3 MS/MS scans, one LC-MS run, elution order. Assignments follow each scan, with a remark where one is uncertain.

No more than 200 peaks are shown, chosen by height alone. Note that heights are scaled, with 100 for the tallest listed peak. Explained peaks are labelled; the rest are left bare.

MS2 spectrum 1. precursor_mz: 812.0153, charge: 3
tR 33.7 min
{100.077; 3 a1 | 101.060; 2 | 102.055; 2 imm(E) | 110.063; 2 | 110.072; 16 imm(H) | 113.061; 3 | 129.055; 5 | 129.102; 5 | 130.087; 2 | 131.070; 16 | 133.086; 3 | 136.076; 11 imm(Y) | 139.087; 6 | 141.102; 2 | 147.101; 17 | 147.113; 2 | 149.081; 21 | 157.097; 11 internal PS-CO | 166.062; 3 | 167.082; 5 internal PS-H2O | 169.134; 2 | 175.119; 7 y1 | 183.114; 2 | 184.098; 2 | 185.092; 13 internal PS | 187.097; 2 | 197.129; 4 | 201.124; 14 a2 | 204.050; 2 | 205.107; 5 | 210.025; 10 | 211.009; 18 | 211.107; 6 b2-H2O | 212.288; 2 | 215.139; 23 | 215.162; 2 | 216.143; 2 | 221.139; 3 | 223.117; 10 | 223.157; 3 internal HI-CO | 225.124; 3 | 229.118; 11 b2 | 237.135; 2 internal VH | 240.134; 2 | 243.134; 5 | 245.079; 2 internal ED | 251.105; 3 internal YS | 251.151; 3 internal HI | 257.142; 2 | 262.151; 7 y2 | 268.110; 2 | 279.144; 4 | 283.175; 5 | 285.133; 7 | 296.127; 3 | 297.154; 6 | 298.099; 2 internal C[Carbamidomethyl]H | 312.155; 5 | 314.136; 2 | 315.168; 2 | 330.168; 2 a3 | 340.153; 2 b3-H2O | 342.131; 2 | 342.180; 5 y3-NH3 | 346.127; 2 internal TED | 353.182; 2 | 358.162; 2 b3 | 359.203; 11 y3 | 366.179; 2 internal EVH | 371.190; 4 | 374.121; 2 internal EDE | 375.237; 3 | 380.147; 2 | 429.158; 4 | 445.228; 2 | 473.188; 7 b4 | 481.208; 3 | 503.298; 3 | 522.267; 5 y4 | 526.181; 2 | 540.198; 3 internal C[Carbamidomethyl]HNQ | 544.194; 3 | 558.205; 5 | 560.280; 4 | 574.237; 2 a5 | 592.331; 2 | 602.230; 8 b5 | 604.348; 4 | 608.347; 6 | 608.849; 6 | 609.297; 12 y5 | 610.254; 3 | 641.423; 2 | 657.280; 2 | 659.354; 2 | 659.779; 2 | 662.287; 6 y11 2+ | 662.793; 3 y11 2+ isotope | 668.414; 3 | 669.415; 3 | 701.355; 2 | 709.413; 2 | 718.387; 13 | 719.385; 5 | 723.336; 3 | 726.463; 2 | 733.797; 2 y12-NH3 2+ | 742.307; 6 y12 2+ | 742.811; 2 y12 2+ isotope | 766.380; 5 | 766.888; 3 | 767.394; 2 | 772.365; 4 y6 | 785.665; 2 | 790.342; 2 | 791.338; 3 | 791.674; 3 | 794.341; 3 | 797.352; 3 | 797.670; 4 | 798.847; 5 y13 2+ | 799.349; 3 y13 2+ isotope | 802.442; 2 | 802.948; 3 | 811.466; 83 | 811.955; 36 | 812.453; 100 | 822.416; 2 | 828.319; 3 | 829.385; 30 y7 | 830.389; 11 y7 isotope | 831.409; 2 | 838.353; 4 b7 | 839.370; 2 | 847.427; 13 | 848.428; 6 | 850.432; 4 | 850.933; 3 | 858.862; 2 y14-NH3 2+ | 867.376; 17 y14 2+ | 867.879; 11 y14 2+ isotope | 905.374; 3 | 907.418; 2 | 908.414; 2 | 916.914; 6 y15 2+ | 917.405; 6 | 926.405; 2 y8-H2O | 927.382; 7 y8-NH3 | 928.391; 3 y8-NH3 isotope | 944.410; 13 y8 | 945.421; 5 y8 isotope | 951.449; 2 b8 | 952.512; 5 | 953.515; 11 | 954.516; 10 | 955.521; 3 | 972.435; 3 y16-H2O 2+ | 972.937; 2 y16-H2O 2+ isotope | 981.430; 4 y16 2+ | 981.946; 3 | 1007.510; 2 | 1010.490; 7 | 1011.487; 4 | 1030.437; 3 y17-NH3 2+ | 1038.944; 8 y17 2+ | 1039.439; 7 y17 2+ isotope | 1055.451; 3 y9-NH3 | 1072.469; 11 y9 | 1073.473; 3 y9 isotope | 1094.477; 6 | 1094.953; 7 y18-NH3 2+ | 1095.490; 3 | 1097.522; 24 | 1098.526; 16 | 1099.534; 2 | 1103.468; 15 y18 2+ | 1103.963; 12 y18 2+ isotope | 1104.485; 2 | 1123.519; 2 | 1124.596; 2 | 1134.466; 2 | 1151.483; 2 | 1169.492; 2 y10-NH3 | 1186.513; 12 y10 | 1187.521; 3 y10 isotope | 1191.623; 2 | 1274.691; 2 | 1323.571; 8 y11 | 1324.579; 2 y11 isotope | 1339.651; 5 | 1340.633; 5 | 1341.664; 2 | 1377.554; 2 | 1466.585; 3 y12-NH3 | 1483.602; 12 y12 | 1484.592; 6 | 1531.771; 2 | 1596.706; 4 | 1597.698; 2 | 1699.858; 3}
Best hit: [Delta:H(2)C(2)]-TTEDEVHIC[Carbamidomethyl]HNQDGYSYPSR - 80%

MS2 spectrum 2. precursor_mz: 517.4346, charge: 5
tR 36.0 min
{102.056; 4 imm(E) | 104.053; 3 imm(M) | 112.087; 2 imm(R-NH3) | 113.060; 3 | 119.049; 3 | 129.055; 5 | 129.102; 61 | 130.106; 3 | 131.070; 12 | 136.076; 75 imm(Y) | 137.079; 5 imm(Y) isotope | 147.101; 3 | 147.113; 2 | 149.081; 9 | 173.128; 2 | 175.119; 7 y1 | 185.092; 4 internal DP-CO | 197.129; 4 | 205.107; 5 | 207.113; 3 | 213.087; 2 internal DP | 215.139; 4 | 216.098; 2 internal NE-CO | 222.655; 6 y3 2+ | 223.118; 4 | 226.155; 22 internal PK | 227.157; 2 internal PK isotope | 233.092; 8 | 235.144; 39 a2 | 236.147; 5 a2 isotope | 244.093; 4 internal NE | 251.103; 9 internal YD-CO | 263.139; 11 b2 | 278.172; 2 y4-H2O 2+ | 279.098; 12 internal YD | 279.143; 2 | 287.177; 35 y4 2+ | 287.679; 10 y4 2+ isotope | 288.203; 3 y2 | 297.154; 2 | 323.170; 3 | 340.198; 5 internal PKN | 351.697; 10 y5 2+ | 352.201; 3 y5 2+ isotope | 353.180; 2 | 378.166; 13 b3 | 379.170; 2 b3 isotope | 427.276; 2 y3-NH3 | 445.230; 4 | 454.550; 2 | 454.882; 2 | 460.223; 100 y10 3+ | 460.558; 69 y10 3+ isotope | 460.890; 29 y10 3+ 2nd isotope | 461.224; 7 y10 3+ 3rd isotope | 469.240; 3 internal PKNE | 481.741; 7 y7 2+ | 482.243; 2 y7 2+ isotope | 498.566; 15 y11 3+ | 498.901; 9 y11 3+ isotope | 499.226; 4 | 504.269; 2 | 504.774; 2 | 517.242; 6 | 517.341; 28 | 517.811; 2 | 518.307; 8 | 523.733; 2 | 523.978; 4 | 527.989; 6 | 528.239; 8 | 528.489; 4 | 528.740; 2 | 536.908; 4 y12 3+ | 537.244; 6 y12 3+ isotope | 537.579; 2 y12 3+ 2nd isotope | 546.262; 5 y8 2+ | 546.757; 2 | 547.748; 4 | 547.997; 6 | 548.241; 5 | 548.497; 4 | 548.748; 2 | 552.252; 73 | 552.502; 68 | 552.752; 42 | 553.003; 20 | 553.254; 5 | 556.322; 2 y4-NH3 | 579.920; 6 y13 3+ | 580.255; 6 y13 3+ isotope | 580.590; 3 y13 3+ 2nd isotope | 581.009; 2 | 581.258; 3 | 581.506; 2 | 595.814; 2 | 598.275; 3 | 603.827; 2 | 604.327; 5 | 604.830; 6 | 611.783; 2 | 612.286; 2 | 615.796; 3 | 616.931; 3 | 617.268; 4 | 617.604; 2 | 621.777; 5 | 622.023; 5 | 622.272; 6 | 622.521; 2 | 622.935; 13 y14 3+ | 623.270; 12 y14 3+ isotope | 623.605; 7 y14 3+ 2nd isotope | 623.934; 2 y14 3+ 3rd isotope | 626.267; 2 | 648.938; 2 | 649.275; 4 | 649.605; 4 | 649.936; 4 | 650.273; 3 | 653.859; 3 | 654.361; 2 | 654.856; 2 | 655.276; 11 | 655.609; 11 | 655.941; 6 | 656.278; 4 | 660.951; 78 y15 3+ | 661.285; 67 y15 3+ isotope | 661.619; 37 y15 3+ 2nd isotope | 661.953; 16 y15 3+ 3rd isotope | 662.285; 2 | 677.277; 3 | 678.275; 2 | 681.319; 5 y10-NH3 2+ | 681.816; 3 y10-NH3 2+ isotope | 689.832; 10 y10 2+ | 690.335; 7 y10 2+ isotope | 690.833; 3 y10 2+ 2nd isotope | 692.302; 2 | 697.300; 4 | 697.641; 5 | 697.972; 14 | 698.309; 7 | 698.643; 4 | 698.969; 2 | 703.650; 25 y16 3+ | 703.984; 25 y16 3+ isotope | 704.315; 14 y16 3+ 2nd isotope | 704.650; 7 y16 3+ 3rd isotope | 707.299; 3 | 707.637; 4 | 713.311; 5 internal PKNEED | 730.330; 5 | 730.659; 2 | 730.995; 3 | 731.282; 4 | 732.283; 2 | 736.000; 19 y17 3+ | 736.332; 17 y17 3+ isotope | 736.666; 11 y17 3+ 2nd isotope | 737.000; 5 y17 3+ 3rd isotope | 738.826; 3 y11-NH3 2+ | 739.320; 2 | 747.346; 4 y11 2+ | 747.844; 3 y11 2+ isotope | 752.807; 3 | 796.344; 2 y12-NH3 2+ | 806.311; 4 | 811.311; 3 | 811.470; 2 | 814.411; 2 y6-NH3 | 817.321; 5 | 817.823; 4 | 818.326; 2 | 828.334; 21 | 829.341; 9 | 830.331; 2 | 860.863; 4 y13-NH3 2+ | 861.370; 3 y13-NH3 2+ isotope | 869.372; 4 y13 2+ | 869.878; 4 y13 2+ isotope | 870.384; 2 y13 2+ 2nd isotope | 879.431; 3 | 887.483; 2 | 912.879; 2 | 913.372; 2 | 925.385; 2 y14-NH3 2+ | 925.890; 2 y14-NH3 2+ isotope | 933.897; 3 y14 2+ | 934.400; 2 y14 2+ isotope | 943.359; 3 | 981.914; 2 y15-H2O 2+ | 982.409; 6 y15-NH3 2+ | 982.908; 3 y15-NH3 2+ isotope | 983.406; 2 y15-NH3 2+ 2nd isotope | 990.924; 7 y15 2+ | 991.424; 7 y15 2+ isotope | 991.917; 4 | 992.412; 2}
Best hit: VYDPKNEEDDM[Carbamidomethyl]VEMEEERLR - 70%

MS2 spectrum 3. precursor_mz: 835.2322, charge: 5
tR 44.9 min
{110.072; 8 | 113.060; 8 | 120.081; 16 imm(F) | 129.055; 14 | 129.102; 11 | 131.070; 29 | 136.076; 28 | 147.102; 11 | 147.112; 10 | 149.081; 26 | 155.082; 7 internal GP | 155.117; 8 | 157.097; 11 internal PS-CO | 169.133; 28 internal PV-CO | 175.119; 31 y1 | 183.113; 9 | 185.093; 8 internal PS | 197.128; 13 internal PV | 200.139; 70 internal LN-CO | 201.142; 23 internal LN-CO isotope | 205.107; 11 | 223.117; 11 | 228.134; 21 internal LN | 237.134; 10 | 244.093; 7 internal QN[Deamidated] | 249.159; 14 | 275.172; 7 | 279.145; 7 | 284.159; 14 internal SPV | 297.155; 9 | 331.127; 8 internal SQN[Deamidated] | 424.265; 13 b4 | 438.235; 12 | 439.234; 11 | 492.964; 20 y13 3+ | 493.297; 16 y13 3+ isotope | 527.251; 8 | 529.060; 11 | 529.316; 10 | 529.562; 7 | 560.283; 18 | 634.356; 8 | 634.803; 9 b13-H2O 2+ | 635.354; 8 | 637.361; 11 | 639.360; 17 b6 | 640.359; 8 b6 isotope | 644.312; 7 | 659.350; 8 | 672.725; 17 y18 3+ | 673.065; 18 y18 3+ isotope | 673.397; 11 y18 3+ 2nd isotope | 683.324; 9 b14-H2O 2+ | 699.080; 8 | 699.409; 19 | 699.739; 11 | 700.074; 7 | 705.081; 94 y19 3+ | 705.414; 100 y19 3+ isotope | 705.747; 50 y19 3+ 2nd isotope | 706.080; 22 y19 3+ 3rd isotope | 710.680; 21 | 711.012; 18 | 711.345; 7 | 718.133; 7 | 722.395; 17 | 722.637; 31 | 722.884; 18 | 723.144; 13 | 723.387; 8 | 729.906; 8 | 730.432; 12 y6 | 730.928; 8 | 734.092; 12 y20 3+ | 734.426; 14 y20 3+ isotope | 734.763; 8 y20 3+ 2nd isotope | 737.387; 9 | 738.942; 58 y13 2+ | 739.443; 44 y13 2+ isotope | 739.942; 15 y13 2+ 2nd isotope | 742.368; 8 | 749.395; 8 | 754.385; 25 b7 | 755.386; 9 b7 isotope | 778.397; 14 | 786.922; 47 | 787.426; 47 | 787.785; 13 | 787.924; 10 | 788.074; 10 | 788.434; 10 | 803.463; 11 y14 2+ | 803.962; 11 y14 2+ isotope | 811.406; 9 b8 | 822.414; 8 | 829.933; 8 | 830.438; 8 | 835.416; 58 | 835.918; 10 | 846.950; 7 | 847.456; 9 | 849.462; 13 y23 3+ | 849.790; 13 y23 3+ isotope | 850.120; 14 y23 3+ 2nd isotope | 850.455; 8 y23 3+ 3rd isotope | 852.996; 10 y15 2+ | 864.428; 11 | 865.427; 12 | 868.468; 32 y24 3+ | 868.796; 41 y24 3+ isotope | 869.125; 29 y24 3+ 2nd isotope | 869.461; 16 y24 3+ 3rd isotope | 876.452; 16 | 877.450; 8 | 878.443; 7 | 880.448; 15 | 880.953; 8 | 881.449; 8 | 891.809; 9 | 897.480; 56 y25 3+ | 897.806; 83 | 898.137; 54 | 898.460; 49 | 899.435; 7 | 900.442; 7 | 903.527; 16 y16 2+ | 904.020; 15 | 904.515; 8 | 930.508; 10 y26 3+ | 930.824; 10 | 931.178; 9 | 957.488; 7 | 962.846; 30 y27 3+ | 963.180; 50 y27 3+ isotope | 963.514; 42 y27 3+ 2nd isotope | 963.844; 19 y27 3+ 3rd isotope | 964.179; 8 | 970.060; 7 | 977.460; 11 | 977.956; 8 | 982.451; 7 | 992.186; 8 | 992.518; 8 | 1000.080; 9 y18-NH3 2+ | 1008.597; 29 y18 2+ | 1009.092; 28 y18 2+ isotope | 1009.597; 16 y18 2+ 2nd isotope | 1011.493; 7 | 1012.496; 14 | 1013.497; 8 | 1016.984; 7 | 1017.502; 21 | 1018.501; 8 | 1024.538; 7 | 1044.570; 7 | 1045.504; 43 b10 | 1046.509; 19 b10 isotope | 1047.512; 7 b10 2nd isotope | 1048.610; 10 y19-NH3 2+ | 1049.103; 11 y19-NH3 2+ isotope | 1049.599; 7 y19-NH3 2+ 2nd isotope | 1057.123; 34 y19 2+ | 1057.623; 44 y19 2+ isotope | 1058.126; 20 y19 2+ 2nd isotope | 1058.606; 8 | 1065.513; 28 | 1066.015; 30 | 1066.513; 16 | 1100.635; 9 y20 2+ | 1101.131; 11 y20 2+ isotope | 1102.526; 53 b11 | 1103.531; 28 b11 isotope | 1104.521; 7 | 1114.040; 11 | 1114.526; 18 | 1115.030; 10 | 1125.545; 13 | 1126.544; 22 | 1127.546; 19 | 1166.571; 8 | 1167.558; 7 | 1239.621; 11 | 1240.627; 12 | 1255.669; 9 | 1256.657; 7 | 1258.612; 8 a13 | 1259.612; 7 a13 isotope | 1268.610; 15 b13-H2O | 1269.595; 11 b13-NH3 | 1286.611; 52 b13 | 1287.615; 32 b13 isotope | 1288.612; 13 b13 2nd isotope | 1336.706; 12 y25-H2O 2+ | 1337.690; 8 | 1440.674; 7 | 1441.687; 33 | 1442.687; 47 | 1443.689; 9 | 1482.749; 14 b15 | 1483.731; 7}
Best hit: RGPLSQN[Deamidated]GSFGPSPVSGGEC[Carbamidomethyl]SPPLTVEPPVRPLSATLNRR - 98%
Modifications: deamidation on N7 and carbamidomethylation on C20; Precursor mass error: +0.3 ppm

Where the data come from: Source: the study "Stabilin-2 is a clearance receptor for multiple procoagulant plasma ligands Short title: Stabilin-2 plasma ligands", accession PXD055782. The sample is from Homo sapiens. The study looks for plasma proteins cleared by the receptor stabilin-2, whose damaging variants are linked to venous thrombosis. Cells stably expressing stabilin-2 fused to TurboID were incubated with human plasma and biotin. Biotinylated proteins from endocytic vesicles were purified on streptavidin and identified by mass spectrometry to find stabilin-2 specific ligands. Sample conditions: material: cultured cells incubated with human plasma; treatment: human plasma and biotin (TurboID proximity labeling); extract: streptavidin pull-down of biotinylated proteins. Proteins were digested with trypsin. How were the spectra acquired? On Q Exactive, using HCD.